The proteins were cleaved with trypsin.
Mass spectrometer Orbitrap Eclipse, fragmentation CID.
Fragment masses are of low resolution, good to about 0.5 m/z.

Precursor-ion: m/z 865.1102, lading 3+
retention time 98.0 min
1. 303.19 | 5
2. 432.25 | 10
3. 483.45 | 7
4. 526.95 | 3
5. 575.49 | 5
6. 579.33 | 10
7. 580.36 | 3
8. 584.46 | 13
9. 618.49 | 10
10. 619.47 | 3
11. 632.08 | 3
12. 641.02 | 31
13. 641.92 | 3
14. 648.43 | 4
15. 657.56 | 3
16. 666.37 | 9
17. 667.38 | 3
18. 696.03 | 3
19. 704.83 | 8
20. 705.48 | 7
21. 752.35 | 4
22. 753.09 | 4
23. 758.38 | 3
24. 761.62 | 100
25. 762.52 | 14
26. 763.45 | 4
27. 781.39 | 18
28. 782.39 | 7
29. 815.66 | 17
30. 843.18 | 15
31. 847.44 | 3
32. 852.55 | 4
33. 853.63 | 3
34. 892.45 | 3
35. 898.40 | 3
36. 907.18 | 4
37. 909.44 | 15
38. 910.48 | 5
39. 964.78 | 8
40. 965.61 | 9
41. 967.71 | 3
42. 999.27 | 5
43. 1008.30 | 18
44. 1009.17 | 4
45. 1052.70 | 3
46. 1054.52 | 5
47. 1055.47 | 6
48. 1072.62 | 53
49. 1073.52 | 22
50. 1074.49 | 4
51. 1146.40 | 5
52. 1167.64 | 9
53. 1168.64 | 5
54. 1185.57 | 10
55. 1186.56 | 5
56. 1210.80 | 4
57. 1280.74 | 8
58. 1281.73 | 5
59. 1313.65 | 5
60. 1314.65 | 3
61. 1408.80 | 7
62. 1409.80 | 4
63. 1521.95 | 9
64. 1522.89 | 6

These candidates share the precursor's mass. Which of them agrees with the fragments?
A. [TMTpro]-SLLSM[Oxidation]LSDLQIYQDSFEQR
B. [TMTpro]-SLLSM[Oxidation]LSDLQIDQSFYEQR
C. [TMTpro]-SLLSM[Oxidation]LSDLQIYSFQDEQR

Select A ([TMTpro]-SLLSM[Oxidation]LSDLQIYQDSFEQR). Matched b and y ions stand at 19 for A, 15 for B and 16 for C.

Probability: 99%
Annotated peaks: y2 303.19, y3 432.25, y4 579.33, y4 isotope 580.36, y9-H2O++ or b8++ 584.46, b3 618.49, b3 isotope 619.47, b9-H2O++ 632.08, b9++ 641.02, y10++ 657.56, y5 666.37, y5 isotope 667.38, b10-H2O++ 696.03, b4 705.48, b11++ 761.62, y6 781.39, y6 isotope 782.39, b12++ 843.18, b5 852.55, y7-NH3 892.45, b13++ 907.18, y7 909.44, y7 isotope 910.48, b14++ 964.78, b6 965.61, b15++ 1008.30, b7 1052.70, y8-H2O 1054.52, y8-NH3 1055.47, y8 or b16-H2O++ 1072.62, b8 1167.64, b8 isotope 1168.64, y9 1185.57, y9 isotope 1186.56, b9 1280.74, b9 isotope 1281.73, y10 1313.65, y10 isotope 1314.65, b10 1408.80, b10 isotope 1409.80, b11 1521.95, b11 isotope 1522.89